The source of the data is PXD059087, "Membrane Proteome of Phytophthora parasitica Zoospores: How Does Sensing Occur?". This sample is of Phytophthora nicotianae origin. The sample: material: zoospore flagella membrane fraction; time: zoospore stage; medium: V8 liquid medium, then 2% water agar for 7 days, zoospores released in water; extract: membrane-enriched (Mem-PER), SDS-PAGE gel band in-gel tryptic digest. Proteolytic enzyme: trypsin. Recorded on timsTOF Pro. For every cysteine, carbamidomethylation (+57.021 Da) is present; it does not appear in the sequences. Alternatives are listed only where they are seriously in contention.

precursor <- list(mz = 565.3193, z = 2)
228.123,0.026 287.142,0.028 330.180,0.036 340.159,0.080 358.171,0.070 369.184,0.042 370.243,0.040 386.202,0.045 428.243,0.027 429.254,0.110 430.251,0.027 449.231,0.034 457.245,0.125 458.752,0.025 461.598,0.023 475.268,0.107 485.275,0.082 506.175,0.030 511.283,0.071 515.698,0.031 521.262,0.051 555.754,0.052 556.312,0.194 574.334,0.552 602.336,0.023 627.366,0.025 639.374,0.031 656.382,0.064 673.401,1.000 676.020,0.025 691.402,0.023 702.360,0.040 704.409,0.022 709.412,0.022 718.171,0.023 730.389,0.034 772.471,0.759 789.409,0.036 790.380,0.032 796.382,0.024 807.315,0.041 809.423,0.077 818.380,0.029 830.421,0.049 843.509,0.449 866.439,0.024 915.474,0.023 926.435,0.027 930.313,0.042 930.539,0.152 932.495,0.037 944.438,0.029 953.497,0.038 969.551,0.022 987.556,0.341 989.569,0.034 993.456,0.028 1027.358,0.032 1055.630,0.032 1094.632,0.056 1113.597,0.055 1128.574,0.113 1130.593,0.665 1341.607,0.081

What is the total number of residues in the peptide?
A total of 12 residues.

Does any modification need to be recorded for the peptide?
Modifications to report: none.

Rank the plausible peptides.
#1 AAGSAVVVAQTR - near certain

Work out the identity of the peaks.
[(475.27, "y4"), (574.33, "y5"), (673.40, "y6"), (772.47, "y7"), (843.51, "y8"), (930.54, "y9"), (987.56, "y10"), (358.17, "b5"), (457.25, "b6"), (556.31, "b7"), (656.38, "y6-NH3"), (969.55, "y10-H2O"), (485.28, "y10-H2O²⁺"), (340.16, "b5-H2O"), (330.18, "a5")]

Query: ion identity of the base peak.
The peak at m/z 673.401 is the ion y6, which here means the last 6 residues (VVAQTR), charge 1+.

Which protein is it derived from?
Mannitol 2-dehydrogenase (AM587_10015047, A0A0W8C9Y2), residues 35 to 46 (not unique: other genes encoding it, 1).

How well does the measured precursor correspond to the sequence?
We calculate m/z 565.3198, so the error is -0.9 ppm.

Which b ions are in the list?
b5, b6 and b7.